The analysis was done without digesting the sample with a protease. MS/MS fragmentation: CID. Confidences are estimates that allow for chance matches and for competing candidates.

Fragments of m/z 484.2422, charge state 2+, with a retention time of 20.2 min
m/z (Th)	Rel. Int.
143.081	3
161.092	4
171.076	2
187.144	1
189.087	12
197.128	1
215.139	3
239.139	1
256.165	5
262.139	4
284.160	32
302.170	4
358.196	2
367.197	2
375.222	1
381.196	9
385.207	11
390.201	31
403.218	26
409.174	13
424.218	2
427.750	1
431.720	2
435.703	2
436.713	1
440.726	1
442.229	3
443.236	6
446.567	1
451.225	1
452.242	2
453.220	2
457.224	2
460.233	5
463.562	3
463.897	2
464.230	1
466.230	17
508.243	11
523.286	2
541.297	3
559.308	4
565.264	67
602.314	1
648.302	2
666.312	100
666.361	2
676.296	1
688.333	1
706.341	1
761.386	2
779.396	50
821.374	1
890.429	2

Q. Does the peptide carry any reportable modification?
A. Yes. To report: oxidation on M7.

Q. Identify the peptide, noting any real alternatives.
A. STITGVM[Oxidation]DK, probability 99%

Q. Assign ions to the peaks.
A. [(666.312, "y6+"), (565.264, "y5+"), (779.396, "y7+"), (284.160, "b3-H2O+"), (390.201, "y7++"), (403.218, "b4+"), (409.174, "y3+"), (189.087, "b2+"), (385.207, "b4-H2O+"), (508.243, "y4+"), (381.196, "y7-H2O++"), (302.170, "b3+"), (262.139, "y2+"), (559.308, "b6+"), (161.092, "a2+"), (215.139, "internal TI"), (442.229, "b5-H2O+"), (541.297, "b6-H2O+"), (761.386, "y7-H2O+"), (648.302, "y6-H2O+"), (452.242, "parent-CH4SO++"), (431.720, "y8-H2O++"), (171.076, "b2-H2O+"), (375.222, "a4+"), (440.726, "y8++"), (602.314, "y6-CH4SO+"), (821.374, "b8+"), (197.128, "internal TI-H2O"), (706.341, "b7+"), (688.333, "b7-H2O+"), (187.144, "internal TI-CO")]

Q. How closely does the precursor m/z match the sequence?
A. +0.7 ppm, based on a calculated m/z of 484.2419.

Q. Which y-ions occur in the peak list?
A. y2, y3, y4, y5, y6, y7 and y8.

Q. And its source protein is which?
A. Perilipin-2 (PLIN2, Q99541), residues 132 to 140.